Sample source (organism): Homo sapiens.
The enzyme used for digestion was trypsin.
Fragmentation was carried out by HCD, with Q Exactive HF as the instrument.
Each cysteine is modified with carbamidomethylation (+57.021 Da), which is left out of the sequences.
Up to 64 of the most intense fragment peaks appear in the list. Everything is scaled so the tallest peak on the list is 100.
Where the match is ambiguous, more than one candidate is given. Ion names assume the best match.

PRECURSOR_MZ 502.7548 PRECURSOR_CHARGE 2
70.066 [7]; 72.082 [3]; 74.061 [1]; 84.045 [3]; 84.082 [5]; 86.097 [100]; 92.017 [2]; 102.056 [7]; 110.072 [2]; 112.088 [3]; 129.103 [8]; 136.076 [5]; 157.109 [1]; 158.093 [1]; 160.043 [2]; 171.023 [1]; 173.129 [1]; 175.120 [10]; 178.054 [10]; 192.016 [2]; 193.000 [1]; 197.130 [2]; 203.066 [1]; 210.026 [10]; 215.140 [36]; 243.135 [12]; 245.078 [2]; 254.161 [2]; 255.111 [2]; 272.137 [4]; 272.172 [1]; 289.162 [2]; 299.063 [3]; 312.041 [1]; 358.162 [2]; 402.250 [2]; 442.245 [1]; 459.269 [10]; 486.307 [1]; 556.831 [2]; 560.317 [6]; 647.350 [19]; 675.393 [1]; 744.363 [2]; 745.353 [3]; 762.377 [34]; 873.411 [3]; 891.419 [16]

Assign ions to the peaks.
T immonium 74.061, E-H2O immonium 84.045, L/I immonium 86.097, E immonium 102.056, R-NH3 immonium 112.088, y1-H2O 157.109, y1-NH3 158.093, y1 175.120, int. DS 203.066, a2 215.140, b2 243.135, int. ED 245.078, y2-NH3 272.137, y2 289.162, b3 358.162, y3 402.250, y4-NH3 442.245, y4 459.269, y5 560.317, y6 647.350, y7-H2O 744.363, y7-NH3 745.353, y7 762.377, y8-H2O 873.411, y8 891.419

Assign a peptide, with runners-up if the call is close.
IEDSTGLNR
Confidence: 0.99

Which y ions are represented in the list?
y1, y2, y3, y4, y5, y6, y7 and y8.